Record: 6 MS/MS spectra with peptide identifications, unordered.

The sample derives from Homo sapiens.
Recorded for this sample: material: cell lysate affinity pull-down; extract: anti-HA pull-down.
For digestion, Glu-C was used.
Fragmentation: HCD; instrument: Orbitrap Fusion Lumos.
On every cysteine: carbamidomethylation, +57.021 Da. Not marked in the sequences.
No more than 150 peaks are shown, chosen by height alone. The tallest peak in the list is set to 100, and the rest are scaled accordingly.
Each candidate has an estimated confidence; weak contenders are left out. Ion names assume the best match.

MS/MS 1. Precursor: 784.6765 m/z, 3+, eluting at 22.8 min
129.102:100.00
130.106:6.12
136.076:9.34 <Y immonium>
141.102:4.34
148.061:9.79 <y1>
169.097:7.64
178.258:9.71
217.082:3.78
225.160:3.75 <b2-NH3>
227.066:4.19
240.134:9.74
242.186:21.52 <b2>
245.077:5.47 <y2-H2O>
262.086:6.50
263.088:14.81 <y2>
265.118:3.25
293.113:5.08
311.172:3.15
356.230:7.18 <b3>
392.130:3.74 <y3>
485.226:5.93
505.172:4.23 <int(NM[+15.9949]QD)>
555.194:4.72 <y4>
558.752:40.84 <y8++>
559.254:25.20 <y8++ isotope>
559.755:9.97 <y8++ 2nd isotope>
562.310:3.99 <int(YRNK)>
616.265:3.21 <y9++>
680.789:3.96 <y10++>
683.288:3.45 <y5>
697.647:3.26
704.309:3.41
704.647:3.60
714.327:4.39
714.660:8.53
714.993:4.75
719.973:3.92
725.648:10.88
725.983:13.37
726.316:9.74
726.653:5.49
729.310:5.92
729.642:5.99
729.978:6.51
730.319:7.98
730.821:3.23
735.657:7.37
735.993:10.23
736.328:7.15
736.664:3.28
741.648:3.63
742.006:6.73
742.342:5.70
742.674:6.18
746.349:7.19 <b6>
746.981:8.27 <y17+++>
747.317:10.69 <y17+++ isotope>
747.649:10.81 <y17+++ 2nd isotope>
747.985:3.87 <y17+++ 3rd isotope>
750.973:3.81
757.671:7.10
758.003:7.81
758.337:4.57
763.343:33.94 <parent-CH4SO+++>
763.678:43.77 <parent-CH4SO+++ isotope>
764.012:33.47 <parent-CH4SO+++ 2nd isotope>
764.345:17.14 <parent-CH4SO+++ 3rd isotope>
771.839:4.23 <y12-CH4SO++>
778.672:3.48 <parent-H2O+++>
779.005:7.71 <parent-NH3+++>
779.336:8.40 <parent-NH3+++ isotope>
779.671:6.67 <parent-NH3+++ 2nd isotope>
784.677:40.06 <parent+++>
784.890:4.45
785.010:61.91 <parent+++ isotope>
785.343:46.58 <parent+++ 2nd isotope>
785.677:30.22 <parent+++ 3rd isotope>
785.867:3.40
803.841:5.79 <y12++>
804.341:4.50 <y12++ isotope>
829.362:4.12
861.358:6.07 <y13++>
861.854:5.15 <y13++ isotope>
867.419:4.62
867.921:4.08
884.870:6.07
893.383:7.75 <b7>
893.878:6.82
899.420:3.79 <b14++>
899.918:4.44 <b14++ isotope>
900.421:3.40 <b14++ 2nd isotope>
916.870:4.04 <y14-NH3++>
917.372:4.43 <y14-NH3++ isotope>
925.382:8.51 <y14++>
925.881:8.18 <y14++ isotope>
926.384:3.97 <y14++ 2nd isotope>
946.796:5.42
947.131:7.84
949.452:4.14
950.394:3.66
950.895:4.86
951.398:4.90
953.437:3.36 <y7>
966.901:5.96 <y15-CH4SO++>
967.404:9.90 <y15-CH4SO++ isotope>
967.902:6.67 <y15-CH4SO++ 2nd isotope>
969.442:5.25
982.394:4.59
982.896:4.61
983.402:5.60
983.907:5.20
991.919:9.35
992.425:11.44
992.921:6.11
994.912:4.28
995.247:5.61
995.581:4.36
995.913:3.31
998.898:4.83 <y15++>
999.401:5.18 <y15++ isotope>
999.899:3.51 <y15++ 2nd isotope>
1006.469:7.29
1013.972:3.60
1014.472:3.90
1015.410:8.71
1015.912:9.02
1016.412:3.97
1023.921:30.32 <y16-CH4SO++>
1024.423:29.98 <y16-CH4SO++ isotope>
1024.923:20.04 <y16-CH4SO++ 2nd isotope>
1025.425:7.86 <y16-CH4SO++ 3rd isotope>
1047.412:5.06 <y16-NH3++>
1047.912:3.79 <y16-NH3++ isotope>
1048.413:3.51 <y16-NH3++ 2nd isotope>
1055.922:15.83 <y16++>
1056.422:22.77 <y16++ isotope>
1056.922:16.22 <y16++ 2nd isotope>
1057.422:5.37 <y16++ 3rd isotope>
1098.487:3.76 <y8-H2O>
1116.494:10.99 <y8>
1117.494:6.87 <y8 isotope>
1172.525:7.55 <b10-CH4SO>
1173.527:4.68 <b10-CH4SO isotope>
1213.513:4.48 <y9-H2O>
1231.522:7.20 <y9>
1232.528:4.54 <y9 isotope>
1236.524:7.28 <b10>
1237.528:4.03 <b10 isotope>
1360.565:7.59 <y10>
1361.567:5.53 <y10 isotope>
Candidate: LKNM[+15.9949]QDM[+15.9949]VEDYRNKYEDE - 99%

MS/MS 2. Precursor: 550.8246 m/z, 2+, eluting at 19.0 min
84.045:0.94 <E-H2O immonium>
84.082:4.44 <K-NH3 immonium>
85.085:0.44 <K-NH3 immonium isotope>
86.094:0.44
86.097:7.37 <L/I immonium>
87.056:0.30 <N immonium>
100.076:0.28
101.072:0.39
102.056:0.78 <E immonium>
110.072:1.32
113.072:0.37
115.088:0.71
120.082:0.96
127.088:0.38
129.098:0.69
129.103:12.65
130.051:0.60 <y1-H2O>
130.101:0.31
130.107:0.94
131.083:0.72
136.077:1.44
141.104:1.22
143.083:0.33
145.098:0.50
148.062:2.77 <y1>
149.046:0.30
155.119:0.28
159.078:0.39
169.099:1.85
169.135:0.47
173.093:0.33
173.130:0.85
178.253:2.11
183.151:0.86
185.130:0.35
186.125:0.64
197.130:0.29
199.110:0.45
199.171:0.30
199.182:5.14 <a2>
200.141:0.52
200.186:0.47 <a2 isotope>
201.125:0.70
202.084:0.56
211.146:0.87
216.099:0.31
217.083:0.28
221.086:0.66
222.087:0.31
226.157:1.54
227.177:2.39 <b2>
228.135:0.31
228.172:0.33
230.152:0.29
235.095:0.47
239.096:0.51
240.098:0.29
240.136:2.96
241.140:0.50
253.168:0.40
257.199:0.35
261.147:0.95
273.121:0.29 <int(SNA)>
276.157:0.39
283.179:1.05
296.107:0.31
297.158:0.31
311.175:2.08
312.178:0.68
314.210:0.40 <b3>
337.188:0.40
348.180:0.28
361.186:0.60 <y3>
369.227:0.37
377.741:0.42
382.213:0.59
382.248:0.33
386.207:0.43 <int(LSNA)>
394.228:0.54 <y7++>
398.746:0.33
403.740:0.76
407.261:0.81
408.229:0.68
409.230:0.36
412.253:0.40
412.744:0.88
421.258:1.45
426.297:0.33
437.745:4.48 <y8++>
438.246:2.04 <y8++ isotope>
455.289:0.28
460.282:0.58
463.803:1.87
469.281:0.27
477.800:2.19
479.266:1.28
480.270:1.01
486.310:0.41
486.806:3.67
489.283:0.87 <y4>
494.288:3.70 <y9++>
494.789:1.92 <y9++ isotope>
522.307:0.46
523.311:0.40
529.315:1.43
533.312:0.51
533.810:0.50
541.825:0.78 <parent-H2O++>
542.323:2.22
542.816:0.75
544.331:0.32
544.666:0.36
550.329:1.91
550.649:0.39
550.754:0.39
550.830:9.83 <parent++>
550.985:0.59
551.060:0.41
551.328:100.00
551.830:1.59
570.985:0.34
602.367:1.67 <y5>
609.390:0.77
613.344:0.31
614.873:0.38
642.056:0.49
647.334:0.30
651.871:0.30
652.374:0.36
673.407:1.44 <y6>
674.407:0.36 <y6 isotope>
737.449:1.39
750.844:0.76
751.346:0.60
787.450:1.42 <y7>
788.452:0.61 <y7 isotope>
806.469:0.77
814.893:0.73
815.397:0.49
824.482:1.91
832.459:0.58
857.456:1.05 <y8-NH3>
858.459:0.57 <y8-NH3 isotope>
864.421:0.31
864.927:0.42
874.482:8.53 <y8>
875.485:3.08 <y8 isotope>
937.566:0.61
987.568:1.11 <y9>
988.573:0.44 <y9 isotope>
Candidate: ILSNALKRGE - 99%

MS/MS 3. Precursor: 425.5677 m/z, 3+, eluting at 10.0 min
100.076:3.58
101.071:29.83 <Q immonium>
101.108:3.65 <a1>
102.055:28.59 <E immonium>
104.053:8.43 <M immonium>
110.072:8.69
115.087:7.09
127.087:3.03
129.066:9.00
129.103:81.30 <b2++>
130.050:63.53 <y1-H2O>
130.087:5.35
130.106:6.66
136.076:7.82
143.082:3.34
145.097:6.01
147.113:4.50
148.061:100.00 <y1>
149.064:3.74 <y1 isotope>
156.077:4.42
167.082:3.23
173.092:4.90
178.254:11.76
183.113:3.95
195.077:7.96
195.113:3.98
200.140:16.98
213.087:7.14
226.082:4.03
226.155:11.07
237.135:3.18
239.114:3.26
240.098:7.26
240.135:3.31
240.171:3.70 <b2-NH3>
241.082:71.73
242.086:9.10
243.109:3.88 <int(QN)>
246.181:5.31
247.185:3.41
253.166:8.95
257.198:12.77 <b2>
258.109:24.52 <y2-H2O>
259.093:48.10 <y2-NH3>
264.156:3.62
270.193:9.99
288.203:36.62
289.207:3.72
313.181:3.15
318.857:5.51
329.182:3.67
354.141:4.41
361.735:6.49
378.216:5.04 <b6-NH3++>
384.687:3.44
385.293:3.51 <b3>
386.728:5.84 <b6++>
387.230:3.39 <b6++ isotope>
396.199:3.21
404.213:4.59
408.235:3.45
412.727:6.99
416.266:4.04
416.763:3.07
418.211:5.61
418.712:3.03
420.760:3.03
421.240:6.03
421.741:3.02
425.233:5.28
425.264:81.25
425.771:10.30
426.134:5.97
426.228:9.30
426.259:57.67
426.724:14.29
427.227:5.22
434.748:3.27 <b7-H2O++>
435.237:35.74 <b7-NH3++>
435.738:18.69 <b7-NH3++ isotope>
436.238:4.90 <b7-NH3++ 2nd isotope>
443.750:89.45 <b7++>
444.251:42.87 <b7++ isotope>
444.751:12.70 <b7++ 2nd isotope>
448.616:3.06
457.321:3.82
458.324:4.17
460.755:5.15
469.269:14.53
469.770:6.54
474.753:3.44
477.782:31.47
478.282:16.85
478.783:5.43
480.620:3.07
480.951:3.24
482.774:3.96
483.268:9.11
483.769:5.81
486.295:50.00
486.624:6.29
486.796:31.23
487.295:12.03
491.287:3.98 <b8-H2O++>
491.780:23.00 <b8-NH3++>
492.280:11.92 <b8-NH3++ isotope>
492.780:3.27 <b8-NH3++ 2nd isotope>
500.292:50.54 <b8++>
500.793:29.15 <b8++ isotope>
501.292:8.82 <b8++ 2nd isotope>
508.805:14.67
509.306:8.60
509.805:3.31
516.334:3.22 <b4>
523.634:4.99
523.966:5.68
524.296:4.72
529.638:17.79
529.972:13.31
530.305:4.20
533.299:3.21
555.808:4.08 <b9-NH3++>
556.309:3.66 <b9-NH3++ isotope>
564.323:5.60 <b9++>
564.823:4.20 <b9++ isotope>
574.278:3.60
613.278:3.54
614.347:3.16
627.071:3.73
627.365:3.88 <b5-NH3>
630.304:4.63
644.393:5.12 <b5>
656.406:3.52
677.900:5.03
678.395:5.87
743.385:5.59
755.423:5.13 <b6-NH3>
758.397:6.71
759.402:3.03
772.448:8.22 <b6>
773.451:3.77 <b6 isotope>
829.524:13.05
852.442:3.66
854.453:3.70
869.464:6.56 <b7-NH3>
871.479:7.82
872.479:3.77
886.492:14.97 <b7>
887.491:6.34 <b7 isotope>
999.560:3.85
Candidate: KKKMQQNIQE - 99%

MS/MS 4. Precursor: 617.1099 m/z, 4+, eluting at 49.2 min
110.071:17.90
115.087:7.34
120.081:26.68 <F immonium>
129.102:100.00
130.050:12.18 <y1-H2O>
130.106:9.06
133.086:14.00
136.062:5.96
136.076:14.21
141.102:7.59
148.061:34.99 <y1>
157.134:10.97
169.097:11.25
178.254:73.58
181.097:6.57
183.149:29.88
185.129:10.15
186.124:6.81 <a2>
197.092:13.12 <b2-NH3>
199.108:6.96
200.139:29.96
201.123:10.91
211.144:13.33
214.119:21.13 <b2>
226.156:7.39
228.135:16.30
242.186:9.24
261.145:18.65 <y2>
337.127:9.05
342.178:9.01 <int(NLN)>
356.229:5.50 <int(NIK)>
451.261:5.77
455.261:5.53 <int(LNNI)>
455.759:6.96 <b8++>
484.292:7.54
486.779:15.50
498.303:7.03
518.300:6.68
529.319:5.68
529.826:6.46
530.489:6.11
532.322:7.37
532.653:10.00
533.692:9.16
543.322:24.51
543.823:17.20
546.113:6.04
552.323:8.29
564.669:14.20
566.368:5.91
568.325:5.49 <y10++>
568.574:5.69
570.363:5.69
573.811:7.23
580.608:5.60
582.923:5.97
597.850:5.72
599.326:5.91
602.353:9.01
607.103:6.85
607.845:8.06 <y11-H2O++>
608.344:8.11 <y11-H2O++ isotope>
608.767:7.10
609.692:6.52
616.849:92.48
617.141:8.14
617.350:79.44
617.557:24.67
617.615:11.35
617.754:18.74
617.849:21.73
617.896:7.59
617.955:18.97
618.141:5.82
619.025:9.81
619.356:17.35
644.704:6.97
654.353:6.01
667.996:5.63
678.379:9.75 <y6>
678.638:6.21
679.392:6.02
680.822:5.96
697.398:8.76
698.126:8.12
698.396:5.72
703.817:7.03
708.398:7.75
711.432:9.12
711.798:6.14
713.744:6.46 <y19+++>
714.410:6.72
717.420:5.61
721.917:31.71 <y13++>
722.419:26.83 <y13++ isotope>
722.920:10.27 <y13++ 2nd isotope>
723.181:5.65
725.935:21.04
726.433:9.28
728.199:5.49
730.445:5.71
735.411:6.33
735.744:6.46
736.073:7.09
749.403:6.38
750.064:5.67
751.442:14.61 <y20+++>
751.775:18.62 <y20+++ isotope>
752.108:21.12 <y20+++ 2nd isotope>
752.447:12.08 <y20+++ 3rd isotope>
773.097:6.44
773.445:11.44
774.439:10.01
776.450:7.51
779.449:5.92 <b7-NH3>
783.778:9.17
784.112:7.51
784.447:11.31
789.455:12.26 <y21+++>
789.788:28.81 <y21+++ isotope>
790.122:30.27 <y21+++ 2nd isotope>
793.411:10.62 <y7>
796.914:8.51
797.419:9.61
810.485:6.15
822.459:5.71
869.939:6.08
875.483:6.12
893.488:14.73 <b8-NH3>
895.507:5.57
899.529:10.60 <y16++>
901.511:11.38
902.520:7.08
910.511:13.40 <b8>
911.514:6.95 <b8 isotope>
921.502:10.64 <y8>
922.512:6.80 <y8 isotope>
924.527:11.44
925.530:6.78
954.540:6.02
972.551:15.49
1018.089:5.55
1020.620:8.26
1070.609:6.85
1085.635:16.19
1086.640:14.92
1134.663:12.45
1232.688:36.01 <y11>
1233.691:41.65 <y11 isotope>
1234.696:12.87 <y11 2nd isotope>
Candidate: VNLNNIKNIPIPTLKDFAKALE - 99%

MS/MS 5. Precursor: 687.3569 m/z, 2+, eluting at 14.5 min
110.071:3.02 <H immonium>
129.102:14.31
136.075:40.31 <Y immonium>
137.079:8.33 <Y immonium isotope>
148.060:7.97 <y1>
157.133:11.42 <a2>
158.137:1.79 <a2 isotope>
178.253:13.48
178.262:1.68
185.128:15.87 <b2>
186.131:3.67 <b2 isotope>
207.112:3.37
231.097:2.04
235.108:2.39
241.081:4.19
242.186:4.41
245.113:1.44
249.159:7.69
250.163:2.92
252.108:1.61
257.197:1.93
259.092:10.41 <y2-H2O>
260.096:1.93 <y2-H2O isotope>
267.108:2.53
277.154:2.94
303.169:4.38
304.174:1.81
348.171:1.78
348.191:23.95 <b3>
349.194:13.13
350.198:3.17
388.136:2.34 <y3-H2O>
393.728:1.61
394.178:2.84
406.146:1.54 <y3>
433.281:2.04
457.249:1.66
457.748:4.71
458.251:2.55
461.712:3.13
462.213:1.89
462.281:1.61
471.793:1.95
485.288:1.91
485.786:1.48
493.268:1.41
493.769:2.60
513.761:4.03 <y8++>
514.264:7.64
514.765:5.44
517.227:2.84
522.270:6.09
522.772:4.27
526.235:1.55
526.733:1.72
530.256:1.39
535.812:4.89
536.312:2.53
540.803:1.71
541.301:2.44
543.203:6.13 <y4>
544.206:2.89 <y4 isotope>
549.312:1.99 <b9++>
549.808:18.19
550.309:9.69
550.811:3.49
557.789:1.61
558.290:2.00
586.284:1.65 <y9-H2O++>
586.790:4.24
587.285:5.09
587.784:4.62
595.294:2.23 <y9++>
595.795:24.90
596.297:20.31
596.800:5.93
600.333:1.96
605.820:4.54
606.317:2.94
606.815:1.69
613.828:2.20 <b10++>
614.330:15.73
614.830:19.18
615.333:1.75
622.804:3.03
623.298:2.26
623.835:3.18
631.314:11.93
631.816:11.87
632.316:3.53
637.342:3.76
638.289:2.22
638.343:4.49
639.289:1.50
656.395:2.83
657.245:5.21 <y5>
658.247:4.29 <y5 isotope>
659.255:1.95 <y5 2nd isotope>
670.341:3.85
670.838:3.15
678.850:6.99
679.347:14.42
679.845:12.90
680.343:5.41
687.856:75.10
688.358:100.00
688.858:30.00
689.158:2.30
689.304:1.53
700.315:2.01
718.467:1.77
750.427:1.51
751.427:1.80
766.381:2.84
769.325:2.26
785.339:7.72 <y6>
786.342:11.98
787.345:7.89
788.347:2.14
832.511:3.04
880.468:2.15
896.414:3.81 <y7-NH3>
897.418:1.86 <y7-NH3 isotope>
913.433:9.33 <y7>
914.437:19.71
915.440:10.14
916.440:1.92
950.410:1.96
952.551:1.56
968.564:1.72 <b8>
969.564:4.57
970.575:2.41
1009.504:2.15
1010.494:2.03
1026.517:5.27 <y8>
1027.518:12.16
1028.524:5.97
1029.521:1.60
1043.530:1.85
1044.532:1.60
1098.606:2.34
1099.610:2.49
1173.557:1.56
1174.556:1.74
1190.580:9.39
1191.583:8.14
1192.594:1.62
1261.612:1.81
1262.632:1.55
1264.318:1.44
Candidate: LAYLKKNHEEE - 99%

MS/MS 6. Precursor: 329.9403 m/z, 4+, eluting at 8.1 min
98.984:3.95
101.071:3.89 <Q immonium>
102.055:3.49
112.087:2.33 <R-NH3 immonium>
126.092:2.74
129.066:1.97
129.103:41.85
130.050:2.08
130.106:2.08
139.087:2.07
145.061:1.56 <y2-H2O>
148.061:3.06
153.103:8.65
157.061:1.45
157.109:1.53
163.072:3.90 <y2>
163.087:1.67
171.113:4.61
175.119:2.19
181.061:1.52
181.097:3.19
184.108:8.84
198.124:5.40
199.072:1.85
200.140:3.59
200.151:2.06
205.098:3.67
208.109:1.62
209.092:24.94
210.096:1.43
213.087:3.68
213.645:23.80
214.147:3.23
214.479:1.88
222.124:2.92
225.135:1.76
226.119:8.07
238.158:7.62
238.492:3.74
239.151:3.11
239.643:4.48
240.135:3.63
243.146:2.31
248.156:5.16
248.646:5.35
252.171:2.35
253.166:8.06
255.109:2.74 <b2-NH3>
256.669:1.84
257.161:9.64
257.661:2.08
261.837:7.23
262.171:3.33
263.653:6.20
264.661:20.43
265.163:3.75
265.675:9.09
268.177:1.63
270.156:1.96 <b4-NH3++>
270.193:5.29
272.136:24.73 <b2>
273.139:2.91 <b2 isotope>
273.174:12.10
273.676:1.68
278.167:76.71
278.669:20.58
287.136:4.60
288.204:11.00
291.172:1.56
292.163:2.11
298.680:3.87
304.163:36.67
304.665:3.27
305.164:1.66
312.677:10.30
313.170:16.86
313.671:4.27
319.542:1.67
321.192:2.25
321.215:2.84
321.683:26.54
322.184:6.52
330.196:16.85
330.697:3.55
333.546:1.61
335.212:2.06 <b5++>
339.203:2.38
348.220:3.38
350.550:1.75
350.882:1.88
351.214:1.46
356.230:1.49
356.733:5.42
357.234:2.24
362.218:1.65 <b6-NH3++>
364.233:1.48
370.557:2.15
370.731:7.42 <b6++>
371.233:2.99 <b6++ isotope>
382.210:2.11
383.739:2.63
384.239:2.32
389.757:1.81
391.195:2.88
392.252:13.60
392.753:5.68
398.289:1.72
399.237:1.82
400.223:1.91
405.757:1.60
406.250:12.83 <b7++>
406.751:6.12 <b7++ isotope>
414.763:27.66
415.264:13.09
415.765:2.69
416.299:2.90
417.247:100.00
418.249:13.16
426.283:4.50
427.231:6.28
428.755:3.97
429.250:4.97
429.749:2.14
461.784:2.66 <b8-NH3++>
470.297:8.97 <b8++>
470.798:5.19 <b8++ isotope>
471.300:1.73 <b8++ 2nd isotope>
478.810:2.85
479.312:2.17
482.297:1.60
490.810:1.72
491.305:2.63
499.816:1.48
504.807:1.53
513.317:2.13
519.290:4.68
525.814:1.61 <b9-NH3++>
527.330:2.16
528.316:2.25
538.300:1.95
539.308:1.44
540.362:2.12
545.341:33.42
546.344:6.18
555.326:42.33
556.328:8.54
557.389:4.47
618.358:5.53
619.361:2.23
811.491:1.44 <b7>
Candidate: RDKRLAAKQSSG - 90%